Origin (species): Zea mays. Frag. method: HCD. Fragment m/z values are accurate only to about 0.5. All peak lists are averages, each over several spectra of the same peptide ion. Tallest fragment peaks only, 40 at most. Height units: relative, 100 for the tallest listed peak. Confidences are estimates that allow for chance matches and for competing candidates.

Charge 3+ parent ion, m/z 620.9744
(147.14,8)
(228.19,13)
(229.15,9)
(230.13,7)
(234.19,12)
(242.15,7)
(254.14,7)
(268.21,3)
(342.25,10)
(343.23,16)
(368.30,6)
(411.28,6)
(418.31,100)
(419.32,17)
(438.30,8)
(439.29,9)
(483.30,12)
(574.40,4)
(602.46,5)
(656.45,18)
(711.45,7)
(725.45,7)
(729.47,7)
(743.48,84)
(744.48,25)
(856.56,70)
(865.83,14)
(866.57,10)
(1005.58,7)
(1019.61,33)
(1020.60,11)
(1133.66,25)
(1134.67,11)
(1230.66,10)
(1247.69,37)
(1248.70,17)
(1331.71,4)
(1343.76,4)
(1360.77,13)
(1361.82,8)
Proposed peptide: IGGDSALNNYLSTHPSSK - firm
Modifications: none | Formula: C79H125N23O29 | Matched intensity: 85% | Backbone bonds with an ion: 12 of 17
Peaks accounted for: {"y1": 147.14, "b3": 228.19, "y2": 234.19, "b4": 343.23, "y4": 418.31, "y4+i": 419.32, "b6-H2O": 483.30, "y6": 656.45, "b8-NH3": 711.45, "y7-H2O": 725.45, "y7": 743.48, "y7+i": 744.48, "y8": 856.56, "y17-H2O²⁺ or y17-NH3²⁺": 865.83, "b10": 1005.58, "y9": 1019.61, "y9+i": 1020.60, "y10": 1133.66, "y10+i": 1134.67, "y11-NH3": 1230.66, "y11": 1247.69, "y11+i": 1248.70, "y12-NH3": 1343.76, "y12": 1360.77, "y12+i": 1361.82}